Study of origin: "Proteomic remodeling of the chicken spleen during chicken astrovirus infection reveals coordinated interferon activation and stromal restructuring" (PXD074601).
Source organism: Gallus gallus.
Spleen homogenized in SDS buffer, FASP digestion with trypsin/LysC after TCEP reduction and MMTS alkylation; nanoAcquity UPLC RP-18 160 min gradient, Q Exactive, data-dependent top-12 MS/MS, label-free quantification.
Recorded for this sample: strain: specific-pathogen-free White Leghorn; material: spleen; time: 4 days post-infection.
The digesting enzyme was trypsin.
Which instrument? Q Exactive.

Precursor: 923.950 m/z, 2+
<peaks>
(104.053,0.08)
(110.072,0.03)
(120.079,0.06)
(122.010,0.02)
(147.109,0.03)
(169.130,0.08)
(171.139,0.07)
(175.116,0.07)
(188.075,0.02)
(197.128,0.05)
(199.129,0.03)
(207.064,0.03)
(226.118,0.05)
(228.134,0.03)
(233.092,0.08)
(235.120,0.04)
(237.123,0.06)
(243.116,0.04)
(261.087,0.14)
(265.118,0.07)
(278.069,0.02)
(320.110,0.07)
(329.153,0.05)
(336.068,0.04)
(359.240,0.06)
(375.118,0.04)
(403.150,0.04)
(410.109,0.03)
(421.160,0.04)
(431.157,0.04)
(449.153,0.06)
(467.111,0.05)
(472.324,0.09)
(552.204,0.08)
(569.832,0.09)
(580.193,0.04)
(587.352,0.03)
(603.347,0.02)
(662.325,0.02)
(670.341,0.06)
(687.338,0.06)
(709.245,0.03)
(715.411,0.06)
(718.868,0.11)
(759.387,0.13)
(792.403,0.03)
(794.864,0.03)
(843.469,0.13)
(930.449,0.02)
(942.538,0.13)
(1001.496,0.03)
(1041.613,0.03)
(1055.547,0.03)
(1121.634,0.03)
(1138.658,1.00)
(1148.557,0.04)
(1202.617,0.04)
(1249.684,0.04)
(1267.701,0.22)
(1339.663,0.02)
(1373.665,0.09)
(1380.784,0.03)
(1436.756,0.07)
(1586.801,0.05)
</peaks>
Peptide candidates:
* MEC(mmts)GLEPVVQQDIAIR | 99%
Theoretical neutral mass: 1845.8787 Da
Explained intensity: 58%
Bond coverage: 12 of 15
Observed mass: 1845.885 Da
Fragment ions:
<peaks>
(104.053,0.08) [imm. M]
(110.072,0.03) [n/a]
(120.079,0.06) [n/a]
(122.010,0.02) [n/a]
(147.109,0.03) [n/a]
(169.130,0.08) [n/a]
(171.139,0.07) [n/a]
(175.116,0.07) [y(1)]
(188.075,0.02) [n/a]
(197.128,0.05) [int. PV]
(199.129,0.03) [n/a]
(207.064,0.03) [n/a]
(226.118,0.05) [n/a]
(228.134,0.03) [int. VQ]
(233.092,0.08) [n/a]
(235.120,0.04) [n/a]
(237.123,0.06) [n/a]
(243.116,0.04) [n/a]
(261.087,0.14) [b(2)]
(265.118,0.07) [n/a]
(278.069,0.02) [n/a]
(320.110,0.07) [int. C(mmts)GL]
(329.153,0.05) [n/a]
(336.068,0.04) [int. EC(mmts)G]
(359.240,0.06) [y(3)]
(375.118,0.04) [n/a]
(403.150,0.04) [n/a]
(410.109,0.03) [n/a]
(421.160,0.04) [n/a]
(431.157,0.04) [n/a]
(449.153,0.06) [int. EC(mmts)GL]
(467.111,0.05) [b(4)]
(472.324,0.09) [y(4)]
(552.204,0.08) [n/a]
(569.832,0.09) [y(10)++]
(580.193,0.04) [b(5)]
(587.352,0.03) [y(5)]
(603.347,0.02) [n/a]
(662.325,0.02) [n/a]
(670.341,0.06) [n/a]
(687.338,0.06) [n/a]
(709.245,0.03) [n/a]
(715.411,0.06) [y(6)]
(718.868,0.11) [n/a]
(759.387,0.13) [n/a]
(792.403,0.03) [n/a]
(794.864,0.03) [n/a]
(843.469,0.13) [y(7)]
(930.449,0.02) [n/a]
(942.538,0.13) [y(8)]
(1001.496,0.03) [n/a]
(1041.613,0.03) [y(9)]
(1055.547,0.03) [n/a]
(1121.634,0.03) [y(10)-NH3]
(1138.658,1.00) [y(10)]
(1148.557,0.04) [n/a]
(1202.617,0.04) [n/a]
(1249.684,0.04) [y(11)-H2O]
(1267.701,0.22) [y(11)]
(1339.663,0.02) [n/a]
(1373.665,0.09) [n/a]
(1380.784,0.03) [y(12)]
(1436.756,0.07) [n/a]
(1586.801,0.05) [y(14)]
</peaks>